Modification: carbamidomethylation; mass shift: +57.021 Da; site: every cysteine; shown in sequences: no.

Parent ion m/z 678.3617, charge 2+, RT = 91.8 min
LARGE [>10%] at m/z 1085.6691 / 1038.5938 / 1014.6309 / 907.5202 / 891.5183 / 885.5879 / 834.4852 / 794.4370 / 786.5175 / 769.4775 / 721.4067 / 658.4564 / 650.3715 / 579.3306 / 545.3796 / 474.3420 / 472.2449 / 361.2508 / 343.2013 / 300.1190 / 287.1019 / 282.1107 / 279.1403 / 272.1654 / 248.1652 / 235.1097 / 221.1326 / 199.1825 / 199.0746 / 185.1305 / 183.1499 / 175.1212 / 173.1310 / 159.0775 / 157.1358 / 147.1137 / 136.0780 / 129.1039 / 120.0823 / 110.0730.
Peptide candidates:
  DTTFGLAAGVFTR, probability 0.99
Modifications: none
Elemental formula: C61H94N16O19
Calculated monoisotopic mass: 1354.6881 Da
Error: +15.3 ppm
Explained intensity: 34%
Cleavages seen: 7 of 12
Protein match: 4-trimethylaminobutyraldehyde dehydrogenase (ALDH9A1, P49189)
Protein positions: 414-426
Species: Homo sapiens
Precursor neutral mass: 1354.709 Da
Cleavage: one end was not made by the enzyme
Marked peaks: immonium F = 120.0823 | y1 = 175.1212 | b2-18 = 199.0746 | b3-18 = 300.1190 | y5 = 579.3306 | y6 = 650.3715 | y7 = 721.4067 | y8 = 834.4852 | y9 = 891.5183 | y10 = 1038.5938

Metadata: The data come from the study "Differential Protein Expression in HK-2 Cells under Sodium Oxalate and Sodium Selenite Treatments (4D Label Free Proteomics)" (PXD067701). The sample was taken from Homo sapiens. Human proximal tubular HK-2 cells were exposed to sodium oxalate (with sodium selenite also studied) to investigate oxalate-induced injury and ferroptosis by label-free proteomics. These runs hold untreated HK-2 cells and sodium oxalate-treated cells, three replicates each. The sample: strain: HK-2; material: cells; treatment: sodium oxalate. Protease used: trypsin. Recorded with HCD fragmentation (instrument: Q Exactive).